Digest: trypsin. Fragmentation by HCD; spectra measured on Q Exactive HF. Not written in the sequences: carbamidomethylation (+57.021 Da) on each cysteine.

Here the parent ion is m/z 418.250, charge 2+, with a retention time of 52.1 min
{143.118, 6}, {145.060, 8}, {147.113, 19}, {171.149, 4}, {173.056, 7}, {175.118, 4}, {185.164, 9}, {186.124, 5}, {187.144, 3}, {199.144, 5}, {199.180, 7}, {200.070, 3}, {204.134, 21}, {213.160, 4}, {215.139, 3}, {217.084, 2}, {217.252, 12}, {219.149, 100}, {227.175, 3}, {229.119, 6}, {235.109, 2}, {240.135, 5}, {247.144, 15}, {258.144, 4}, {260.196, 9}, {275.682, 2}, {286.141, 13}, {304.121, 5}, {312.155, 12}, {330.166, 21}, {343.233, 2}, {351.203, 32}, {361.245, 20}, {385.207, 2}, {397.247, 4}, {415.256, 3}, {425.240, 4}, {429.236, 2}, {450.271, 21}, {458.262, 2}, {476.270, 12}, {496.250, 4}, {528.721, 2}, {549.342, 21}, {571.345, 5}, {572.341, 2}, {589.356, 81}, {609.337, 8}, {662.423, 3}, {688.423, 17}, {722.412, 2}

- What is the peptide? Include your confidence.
  FVLDTLK (0.99)

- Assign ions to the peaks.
  y1 147.113; internal-VL-28 185.164; internal-TL-28 187.144; internal-VL 213.160; internal-TL 215.139; internal-DT 217.084; a2 219.149; internal-LD 229.119; b2 247.144; y2 260.196; internal-LDT-18 312.155; internal-LDT 330.166; y3-18 343.233; y3 361.245; internal-VLDT 429.236; y4-18 458.262; y4 476.270; y5-18 571.345; y5 589.356; y6 688.423
Another precursor seems to contribute: DGLVVFGK/2 at m/z 417.74, with b2 173.056; y2 204.134; b3 286.141; y3 351.203; b4 385.207; y4 450.271; y5 549.342; y6 662.423